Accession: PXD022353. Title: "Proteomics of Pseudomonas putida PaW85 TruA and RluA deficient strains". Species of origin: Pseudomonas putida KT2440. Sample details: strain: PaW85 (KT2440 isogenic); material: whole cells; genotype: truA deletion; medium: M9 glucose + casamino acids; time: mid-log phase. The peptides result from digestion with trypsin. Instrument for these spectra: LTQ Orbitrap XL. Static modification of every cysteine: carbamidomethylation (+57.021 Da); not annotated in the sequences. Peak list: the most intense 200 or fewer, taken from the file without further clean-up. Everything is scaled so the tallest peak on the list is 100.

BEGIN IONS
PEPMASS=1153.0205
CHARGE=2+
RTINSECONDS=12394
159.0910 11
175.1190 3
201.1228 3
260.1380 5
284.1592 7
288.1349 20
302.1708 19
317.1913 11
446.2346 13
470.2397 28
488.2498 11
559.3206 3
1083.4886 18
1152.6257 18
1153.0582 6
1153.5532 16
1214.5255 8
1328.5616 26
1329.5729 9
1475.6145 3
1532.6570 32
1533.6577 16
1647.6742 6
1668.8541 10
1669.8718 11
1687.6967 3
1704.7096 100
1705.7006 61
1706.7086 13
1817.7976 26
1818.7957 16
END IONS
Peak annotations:
175.12,y1 +R
317.19,y3 +AA
446.23,y4 +E
559.32,y5 +I
1083.49,y9
1214.53,y10 +M
1328.56,y11 +N
1475.61,y12 +F
1532.66,y13 +G
1647.67,y14 +D
1704.71,y15 +G
1817.80,y16 +I
201.12,b2 +TV
302.17,b3 +T
488.25,b4 +W
1687.70,y15-NH3
284.16,b3-H2O
470.24,b4-H2O
260.14,int TW-CO
288.13,int TW
159.09,W immonium
1329.57,y11 isotope
1533.66,y13 isotope
1705.70,y15 isotope
1706.71,y15 2nd isotope
1818.80,y16 isotope
First choice: TVTWIGDGFNMCNSYIEAAR (high)
Modifications: only the fixed ones; Calculated mass: 2304.0303 Da; Explained intensity: 88%; Cleavages seen: 14 of 19; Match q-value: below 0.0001; Order not shown by the fragments: T1-V2, C12-Y15